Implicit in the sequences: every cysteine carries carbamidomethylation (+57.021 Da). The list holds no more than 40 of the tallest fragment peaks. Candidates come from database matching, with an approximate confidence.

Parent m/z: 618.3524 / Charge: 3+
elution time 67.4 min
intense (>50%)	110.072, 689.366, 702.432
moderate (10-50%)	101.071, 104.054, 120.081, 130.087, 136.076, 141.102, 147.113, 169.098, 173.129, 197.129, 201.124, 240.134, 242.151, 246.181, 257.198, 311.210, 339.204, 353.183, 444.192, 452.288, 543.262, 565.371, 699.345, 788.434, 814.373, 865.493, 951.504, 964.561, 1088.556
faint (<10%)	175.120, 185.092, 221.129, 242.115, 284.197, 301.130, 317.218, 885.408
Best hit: LSPAAVLLHYVPSGMAVK (confidence 90%)
Mods: none; Elemental formula: C86H141N21O22S; Theoretical neutral mass: 1852.0281 Da; Explained intensity: 74%; Bonds covered: 8 of 17; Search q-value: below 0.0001; Observed mass: 1852.035 Da
Fragment assignments: 689.366 (y7) | 110.072 (immonium H) | 1088.556 (y10) | 240.134 (int. PAA) | 173.129 (a2) | 788.434 (y8) | 147.113 (y1) | 141.102 (int. PA-CO) | 169.098 (int. PA) | 136.076 (immonium Y) | 951.504 (y9) | 452.288 (int. PAAVL) | 339.204 (int. PAAV) | 565.371 (int. PAAVLL) | 444.192 (int. PSGMA) | 130.087 (y1-NH3) | 201.124 (b2) | 104.054 (immonium M) | 543.262 (int. PSGMAV) | 242.151 (int. AAV) | 197.129 (int. VP) | 246.181 (y2) | 284.197 (int. AVL) | 317.218 (y3) | 301.130 (int. HY) | 242.115 (int. PSG) | 185.092 (int. SP)

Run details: The sample: material: cell pellet. For digestion, trypsin was used. Instrument = Q Exactive.